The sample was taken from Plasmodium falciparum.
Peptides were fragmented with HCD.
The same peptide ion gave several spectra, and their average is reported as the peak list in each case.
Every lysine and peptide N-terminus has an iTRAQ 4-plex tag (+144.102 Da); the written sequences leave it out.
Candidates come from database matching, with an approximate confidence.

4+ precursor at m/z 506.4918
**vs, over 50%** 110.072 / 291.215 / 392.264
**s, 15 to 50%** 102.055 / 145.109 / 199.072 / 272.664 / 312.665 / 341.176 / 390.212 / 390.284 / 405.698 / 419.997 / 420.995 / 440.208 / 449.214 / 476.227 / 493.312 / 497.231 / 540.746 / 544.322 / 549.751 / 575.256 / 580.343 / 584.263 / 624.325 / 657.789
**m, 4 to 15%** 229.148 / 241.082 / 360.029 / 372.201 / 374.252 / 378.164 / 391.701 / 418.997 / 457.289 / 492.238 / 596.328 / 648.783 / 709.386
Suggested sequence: SASPHGESNSSEESTTK
Reliability: 99%
Formula: C75[13C]6H131N23[15N]2O35; Calculated mass: 2021.9381 Da
Assigned peaks:
291.215: y1
392.264: y2
110.072: Imm-H
405.698: b7++
580.343: y4
540.746: b10-H2O++
102.055: Imm-E
493.312: y3
549.751: b10++
584.263: b11-H2O++
449.214: b8++
497.231: b9-H2O++
624.325: b5
312.665: b5++
341.176: b6++
440.208: b8-H2O++
390.212: b3
657.789: b12++
145.109: whole tag
709.386: y5
648.783: b12-H2O++
372.201: b3-H2O
374.252: y2-H2O
596.328: a5